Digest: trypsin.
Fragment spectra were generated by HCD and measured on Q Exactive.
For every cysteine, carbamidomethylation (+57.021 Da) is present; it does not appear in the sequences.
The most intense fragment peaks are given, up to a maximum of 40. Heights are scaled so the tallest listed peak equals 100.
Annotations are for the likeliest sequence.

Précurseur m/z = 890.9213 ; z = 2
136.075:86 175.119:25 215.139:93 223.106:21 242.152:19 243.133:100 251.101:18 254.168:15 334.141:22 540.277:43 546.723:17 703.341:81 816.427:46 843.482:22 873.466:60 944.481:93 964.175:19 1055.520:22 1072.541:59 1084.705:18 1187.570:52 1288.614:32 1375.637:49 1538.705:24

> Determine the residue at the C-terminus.
Arginine, written R.

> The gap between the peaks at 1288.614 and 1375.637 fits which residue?
Spacing 87.023 -> serine (S), residue mass 87.032.

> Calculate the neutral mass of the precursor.
Multiplying (m/z − 1.00728) by 2 gives a neutral mass of 1779.828 Da.

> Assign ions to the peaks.
| m/z | ion |
|---|---|
| 175.119 | y1 |
| 540.277 | y4 |
| 703.341 | y5 |
| 816.427 | y6 |
| 944.481 | y8 |
| 1072.541 | y9 |
| 1187.570 | y10 |
| 1288.614 | y11 |
| 1375.637 | y12 |
| 1538.705 | y13 |
| 243.133 | b2 |
| 1055.520 | y9-NH3 |
| 215.139 | a2 |
| 223.106 | int YS-CO |
| 251.101 | int YS |
| 136.075 | imm. Y |

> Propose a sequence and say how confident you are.
IEYSTDQGALYTTYR
Confidence: 99%

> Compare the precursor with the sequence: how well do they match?
We calculate m/z 890.9230, so the error is -2.0 ppm.

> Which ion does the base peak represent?
The signal at m/z 243.133 is annotated b2: the first 2 residues (IE), charge 1+.

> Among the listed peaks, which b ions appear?
b2.